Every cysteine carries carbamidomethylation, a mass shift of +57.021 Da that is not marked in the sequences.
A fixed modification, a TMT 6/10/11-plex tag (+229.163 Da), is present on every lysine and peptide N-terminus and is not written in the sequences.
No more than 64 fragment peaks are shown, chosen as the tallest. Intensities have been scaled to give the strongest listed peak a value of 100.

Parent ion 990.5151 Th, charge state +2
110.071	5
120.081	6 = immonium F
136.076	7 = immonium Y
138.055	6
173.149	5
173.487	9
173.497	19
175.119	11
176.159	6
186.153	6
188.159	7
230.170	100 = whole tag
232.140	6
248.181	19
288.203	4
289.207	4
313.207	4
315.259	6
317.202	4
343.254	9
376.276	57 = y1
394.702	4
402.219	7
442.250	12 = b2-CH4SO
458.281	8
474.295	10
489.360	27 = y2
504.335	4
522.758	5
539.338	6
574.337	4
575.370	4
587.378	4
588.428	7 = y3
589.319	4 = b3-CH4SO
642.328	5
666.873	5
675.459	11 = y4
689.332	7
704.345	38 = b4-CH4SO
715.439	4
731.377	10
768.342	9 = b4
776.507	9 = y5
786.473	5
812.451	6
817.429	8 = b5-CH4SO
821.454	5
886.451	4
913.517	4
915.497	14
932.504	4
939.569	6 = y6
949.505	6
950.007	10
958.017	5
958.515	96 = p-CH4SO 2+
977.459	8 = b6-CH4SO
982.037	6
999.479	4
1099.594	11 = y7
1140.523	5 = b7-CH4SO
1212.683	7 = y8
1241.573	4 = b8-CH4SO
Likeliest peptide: M[Oxidation]EFDICYTSVLK (prob. 99%)
Modified residues: oxidation on M1
Calculated monoisotopic mass: 1979.0150 Da
Cleavages seen: 8 of 11
Measured neutral mass: 1979.016 Da

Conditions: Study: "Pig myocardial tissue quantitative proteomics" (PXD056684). Source organism: Sus scrofa domesticus. Conditions of this sample: strain: Large White; material: myocardial tissue. Digestion enzyme: trypsin. Acquisition: HCD on Orbitrap Fusion.